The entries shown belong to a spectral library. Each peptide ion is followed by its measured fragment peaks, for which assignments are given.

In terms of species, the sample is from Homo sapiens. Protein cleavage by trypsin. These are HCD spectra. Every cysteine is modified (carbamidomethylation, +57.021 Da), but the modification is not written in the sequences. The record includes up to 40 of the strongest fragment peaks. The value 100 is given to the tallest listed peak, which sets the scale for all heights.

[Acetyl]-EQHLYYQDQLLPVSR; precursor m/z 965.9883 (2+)
110.071 51 immonium H
136.075 14 immonium Y
171.076 17
175.119 26 y(1)
201.123 11
223.155 16
249.098 10
251.150 17
262.151 10 y(2)
264.097 12
282.108 24 b(2)-H2O
294.120 11
300.118 14 b(2)
375.197 15
401.157 13
419.166 58 b(3)-H2O
437.176 68 b(3)
441.245 15 y(4)-NH3
458.271 100 y(4)
532.250 25 b(4)-H2O
550.270 36
571.356 19 y(5)
658.329 13
684.456 11
713.342 20
812.445 16
812.523 42
816.457 16
927.563 18
1055.516 15
1055.634 22
1176.609 10
1218.575 49
1218.717 52
1381.630 100
1381.801 74
1438.593 11
1494.709 56
1494.902 33
1631.765 19
Reliability: high, 99%

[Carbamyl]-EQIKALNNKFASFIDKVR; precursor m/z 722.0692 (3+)
175.119 14 y(1)
191.118 29 internal FA-CO
207.113 9 internal SF-CO
215.139 2
219.113 21 internal FA
233.164 2
235.108 5 internal SF
244.129 2 internal DK
274.187 3 y(2)
288.134 8 internal FAS-H2O
306.145 9 internal FAS
315.700 3 y(5)^2
385.255 2 y(3)-NH3
389.234 7 y(6)^2
402.282 29 y(3)
407.207 3
423.745 3 y(7)-H2O^2
425.217 3
432.750 19 y(7)^2
435.203 3
453.213 2 internal FASF
459.264 2 y(8)-H2O^2
468.269 9 y(8)^2
500.282 4 y(4)-NH3
517.309 18 y(4)
532.798 5 b(9)-H2O^2
541.803 59 b(9)^2
630.393 21 y(5)
658.313 3
694.424 2
777.461 14 y(6)
829.455 2
847.465 3 y(7)-NH3
864.493 40 y(7)
908.484 3
935.530 8 y(8)
1041.587 2
1064.584 3 b(9)-H2O
1065.578 6 b(9)-NH3
1082.599 100 b(9)
Reliability: high, 99%